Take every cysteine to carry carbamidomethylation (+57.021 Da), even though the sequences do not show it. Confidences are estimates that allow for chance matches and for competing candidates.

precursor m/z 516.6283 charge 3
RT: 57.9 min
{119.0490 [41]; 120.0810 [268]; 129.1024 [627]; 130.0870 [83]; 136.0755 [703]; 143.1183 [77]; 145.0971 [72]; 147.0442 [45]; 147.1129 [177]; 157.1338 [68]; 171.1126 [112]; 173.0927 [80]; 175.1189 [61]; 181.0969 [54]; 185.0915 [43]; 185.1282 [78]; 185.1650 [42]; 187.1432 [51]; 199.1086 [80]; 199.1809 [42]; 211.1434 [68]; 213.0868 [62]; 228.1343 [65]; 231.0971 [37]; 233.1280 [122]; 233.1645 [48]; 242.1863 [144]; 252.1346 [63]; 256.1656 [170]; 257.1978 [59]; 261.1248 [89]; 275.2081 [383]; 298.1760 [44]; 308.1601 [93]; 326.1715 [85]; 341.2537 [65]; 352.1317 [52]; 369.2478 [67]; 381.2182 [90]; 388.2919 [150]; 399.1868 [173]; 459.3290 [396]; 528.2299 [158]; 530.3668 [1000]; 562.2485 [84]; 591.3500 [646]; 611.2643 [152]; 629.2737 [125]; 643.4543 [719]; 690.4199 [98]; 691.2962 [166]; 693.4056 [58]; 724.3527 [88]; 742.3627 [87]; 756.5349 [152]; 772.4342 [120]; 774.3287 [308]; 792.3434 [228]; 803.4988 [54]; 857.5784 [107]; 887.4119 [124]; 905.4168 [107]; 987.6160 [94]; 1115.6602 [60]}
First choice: YPTAEETLLAAIKK 99%
Elemental formula: C71H118N16O22 | Calculated mass: 1546.8607 Da | Mass error: +1.6 ppm | Bond coverage: 11 of 13 | Measured neutral mass: 1546.863 Da | Stretches of unproven order: Y1-P2, T3-A4
Peaks accounted for: 129.1024 y1-H2O, 130.0870 y1-NH3, 136.0755 immonium Y, 145.0971 internal-TA-CO, 147.1129 y1, 157.1338 internal-LA-CO, 171.1126 internal-PT-CO, 173.0927 internal-TA, 181.0969 internal-PT-H2O, 185.1282 internal-LA, 199.1086 internal-PT, 213.0868 internal-ET-H2O, 231.0971 internal-ET, 233.1280 a2, 242.1863 internal-IK, 256.1656 internal-LAA, 257.1978 y2-H2O, 261.1248 b2, 275.2081 y2, 369.2478 internal-LLAA, 388.2919 y3, 399.1868 internal-PTAE, 459.3290 y4, 528.2299 internal-PTAEE, 530.3668 y5, 562.2485 b5, 629.2737 internal-PTAEET, 643.4543 y6, 691.2962 b6, 756.5349 y7, 774.3287 b7-H2O, 792.3434 b7, 857.5784 y8, 887.4119 b8-H2O, 905.4168 b8, 1115.6602 y10

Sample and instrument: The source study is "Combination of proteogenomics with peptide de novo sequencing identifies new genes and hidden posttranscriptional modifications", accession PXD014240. The sample was prepared from Sordaria macrospora. The sample: strain: R19027 (wild type); genotype: wild type; genome: PRJNA391581; material: mycelium; time: 7 days; medium: BMM liquid medium; method: trypsin digestion, pH 8. The digesting enzyme was trypsin.